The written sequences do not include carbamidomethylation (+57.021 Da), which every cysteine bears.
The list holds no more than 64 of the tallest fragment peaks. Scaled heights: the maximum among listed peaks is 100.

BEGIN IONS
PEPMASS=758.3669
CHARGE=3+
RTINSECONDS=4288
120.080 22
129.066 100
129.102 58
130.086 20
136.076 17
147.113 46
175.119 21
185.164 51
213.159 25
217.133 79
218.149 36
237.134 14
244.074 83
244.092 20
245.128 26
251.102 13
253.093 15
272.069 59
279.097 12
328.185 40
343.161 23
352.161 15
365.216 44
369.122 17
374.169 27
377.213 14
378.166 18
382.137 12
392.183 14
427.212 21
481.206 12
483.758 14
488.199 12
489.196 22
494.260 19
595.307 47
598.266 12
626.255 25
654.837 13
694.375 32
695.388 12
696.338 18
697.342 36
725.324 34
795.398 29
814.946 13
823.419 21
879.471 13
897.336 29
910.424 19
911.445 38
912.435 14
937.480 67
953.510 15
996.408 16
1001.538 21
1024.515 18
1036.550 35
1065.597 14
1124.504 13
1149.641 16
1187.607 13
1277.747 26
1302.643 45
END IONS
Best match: [-17.0265]-QCPFEDHVKLVNEVTEFAK (confidence 99%)
Modifications: cyclisation to pyroglutamate on the N-terminus; Monoisotopic mass: 2272.0834 Da; Precursor mass error: -2.0 ppm; From protein: Albumin (ALB, P02768); Organism: Homo sapiens; Observed mass: 2272.079 Da; Residues whose order the peaks leave open: Q1-C2, F4-N12
Peaks accounted for:
immonium F: 120.080
y1-H2O: 129.102
y1-NH3: 130.086
y1: 147.113
y2: 218.149
a2: 244.074
b2: 272.069
internal-VNE: 343.161
internal-DHV: 352.161
y3: 365.216
b3: 369.122
internal-PFE: 374.169
internal-TEF: 378.166
internal-EDH: 382.137
internal-EDHV: 481.206
internal-PFED: 489.196
y4: 494.260
y5: 595.307
internal-PFEDH: 626.255
y6: 694.375
internal-PFEDHV: 725.324
y7: 823.419

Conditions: Sample source (organism): Homo sapiens. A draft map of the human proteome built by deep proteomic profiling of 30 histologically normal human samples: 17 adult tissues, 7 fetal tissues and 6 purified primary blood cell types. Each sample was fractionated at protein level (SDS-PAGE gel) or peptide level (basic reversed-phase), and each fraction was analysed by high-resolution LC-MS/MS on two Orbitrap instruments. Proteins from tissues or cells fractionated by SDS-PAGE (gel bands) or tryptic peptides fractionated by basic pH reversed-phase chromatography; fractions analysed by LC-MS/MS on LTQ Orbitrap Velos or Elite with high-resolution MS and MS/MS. The sample: clinical group: histologically normal; time: fetal; material: gut; extract: basic reversed-phase peptide fractionation; method: basic reversed-phase fractionation, LTQ Orbitrap Elite; fraction: 17. Fragmentation method: HCD.